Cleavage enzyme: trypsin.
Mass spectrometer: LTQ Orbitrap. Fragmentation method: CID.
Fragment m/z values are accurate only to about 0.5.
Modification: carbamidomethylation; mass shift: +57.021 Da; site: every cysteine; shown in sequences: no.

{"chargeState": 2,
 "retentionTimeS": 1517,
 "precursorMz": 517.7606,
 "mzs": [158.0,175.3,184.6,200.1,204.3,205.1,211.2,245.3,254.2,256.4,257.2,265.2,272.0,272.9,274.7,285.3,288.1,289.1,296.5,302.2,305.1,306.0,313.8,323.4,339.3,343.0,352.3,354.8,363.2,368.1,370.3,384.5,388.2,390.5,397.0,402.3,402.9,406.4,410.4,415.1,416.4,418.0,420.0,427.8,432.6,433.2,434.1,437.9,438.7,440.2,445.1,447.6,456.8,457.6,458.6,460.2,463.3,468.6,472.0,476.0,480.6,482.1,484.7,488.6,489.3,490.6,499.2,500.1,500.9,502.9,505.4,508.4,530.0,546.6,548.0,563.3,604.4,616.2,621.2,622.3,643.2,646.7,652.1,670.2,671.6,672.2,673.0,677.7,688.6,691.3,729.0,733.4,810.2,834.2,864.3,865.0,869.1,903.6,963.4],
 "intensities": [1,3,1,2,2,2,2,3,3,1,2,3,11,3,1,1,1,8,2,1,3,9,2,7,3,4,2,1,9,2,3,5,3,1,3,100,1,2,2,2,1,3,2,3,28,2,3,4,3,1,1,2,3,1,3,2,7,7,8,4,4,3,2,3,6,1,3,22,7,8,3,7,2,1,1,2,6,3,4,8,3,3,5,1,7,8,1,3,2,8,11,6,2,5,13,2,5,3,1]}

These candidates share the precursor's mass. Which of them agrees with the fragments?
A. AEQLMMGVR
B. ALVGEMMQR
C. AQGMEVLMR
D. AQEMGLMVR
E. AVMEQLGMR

Answer: E, AVMEQLGMR.

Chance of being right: 99%
Annotation: {"289.1": "y2-NH3", "306.0": "y2", "363.2": "y3", "432.6": "y7^2", "672.2": "b6", "673.0": "b6 isotope", "729.0": "b7", "733.4": "y6", "864.3": "y7"}